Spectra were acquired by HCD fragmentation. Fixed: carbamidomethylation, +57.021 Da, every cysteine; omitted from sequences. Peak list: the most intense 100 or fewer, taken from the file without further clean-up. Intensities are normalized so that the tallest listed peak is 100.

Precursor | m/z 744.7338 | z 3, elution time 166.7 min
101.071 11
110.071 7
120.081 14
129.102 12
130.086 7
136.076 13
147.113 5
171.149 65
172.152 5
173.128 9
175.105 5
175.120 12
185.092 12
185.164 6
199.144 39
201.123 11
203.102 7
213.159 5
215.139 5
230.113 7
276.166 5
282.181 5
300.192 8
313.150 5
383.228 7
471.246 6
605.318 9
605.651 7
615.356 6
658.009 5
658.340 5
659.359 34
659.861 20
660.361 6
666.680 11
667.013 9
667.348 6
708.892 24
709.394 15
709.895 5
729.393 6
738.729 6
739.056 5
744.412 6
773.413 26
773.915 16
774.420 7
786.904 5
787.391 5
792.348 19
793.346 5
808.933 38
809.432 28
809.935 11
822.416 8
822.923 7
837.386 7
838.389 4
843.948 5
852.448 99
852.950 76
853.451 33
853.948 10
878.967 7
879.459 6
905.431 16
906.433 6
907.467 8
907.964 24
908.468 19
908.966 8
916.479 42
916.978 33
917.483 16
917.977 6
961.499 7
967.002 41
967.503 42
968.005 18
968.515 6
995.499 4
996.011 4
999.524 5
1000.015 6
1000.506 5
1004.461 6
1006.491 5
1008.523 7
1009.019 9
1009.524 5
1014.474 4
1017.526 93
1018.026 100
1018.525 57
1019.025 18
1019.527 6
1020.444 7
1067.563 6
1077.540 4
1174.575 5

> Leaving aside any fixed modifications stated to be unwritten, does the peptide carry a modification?
No reportable modification.

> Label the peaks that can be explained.
y1 175.120, y12^2 659.359, y13^2 708.892, y14^2 773.413, y15^2 808.933, y16^2 852.448, y17^2 916.479, y18^2 967.002, y19^2 1017.526, b2 199.144, b3 300.192, y17-18^2 907.467, y17-17^2 907.964, y19-18^2 1008.523, b3-18 282.181, b4-18 383.228, a2 171.149, p-18^3 738.729, int(VT-28) 173.128, int(TT-18) 185.092, int(VT) 201.123, int(TT) 203.102, int(TL) 215.139, int(TQ) 230.113, Imm-Q 101.071, a2 M+1 172.152, y12^2 M+1 659.861, y12^2 M+2 660.361, y13^2 M+1 709.394, y13^2 M+2 709.895, y14^2 M+1 773.915, y14^2 M+2 774.420, y15^2 M+1 809.432, y15^2 M+2 809.935, y16^2 M+1 852.950, y16^2 M+2 853.451, y16^2 M+3 853.948, y17-17^2 M+1 908.468, y17-17^2 M+2 908.966, y17^2 M+1 916.978, y17^2 M+2 917.483, y17^2 M+3 917.977, y18^2 M+1 967.503, y18^2 M+2 968.005, y18^2 M+3 968.515, y19-18^2 M+1 1009.019, y19-18^2 M+2 1009.524, y19^2 M+1 1018.026, y19^2 M+2 1018.525, y19^2 M+3 1019.025

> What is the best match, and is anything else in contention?
1. VVTTQSAEVGAAETTLTELRR	0.99

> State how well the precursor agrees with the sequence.
The error is +1.7 ppm, given a calculated m/z of 744.7325.

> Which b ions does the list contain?
b2 and b3.